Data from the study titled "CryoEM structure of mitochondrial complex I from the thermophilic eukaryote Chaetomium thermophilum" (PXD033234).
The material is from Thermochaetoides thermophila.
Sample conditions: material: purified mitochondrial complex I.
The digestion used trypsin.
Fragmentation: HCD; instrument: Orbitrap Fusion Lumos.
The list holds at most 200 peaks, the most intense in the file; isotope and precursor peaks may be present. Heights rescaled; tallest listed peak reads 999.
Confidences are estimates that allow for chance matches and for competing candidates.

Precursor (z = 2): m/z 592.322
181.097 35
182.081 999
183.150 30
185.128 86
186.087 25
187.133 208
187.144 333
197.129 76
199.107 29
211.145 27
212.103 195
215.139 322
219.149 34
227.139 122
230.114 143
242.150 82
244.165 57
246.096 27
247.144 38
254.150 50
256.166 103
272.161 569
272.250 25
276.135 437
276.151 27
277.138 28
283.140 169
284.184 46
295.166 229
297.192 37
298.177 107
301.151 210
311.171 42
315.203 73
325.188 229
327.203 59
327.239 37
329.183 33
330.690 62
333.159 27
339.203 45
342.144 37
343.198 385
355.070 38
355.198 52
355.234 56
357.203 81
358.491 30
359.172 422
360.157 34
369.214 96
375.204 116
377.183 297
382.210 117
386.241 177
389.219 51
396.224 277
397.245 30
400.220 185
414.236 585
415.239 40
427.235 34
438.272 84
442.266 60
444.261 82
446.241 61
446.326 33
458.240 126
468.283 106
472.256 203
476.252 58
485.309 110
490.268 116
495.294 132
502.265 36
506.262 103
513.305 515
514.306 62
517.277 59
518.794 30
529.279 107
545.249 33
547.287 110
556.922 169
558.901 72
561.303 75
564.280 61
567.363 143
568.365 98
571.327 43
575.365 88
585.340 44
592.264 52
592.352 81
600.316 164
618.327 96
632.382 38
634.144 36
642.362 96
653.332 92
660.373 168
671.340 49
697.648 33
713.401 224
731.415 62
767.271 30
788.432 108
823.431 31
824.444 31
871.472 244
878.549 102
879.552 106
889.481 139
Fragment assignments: 182.081 [y1], 414.236 [b5], 272.161 [b3], 513.305 [b6], 359.172 [internal FQT-H2O], 343.198 [b4], 377.183 [internal FQT], 396.224 [b5-H2O], 871.472 [b9-H2O], 295.166 [y2], 325.188 [b4-H2O], 386.241 [a5], 660.373 [b7], 889.481 [b9], 495.294 [b6-H2O], 375.204 [internal VFQ], 490.268 [internal FQTL], 485.309 [a6], 788.432 [b8], 256.166 [internal AIA], 506.262 [y4-H2O], 642.362 [b7-H2O], 653.332 [y5-H2O], 242.150 [internal AAV], 315.203 [a4], 514.306 [b6 isotope], 446.241 [internal AVFQ], 327.203 [internal AIAA], 476.252 [internal VFQT], 244.165 [a3], 355.234 [internal IAAV], 389.219 [internal AAVF], 254.150 [b3-H2O], 671.340 [y5], 415.239 [b5 isotope], 632.382 [a7], 823.431 [y7-H2O]
Rank 1: SAIAAVFQTLY
P(correct): 99%
Alternatives: -
Modifications: none; Matched intensity: 51%; Backbone bonds with an ion: 8 of 10; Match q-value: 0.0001; Protein: Exocyst complex protein EXO70 (CTHT_0034090, G0S641); Species: Chaetomium thermophilum; Neutral mass: 1182.629 Da; Order taken from the database: S1-I3